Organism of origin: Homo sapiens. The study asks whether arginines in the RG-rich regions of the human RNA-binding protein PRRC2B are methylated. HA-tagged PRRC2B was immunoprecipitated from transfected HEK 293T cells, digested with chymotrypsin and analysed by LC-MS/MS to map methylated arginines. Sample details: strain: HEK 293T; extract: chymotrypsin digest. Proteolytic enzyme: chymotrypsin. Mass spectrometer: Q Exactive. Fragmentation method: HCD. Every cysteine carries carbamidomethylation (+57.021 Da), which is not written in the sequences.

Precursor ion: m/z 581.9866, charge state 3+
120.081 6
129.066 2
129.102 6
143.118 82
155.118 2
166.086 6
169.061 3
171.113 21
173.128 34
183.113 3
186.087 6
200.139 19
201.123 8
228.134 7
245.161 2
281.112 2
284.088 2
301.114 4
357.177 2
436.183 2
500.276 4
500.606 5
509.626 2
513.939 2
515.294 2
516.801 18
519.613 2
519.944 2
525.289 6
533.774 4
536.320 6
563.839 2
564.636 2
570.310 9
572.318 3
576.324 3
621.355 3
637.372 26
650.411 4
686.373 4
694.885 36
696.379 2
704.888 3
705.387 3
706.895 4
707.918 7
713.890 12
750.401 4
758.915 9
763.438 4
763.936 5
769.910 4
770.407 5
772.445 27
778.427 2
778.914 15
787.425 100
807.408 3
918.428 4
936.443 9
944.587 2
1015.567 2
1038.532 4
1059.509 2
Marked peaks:
m/z 787.425: y13^2
m/z 143.118: a2
m/z 694.885: y11^2
m/z 637.372: y10^2
m/z 171.113: b2
m/z 200.139: a3
m/z 516.801: y8^2
m/z 778.914: y13-NH3^2
m/z 758.915: y12^2
m/z 228.134: b3
m/z 525.289: y13^3
m/z 120.081: Imm-F
m/z 536.320: y4
m/z 166.086: y1
m/z 186.087: GQ internal
m/z 750.401: y12-NH3^2
m/z 301.114: GQD internal
m/z 686.373: y11-NH3^2
m/z 572.318: y9-NH3^2
m/z 1015.567: y8-NH3
m/z 357.177: QDI internal
m/z 778.427: y13-H2O^2
Possible sequences: {"GIGQDIQPKRDLTRF": 0.99}
Modifications: none
Explained intensity: 64%
Bond coverage: 7 of 14
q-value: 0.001
Source protein: Large ribosomal subunit protein eL8 (RPL7A, P62424)
Observed mass: 1742.938 Da
Order not shown by the fragments: G1-I2, I6-Q7, P8-D11, L12-R14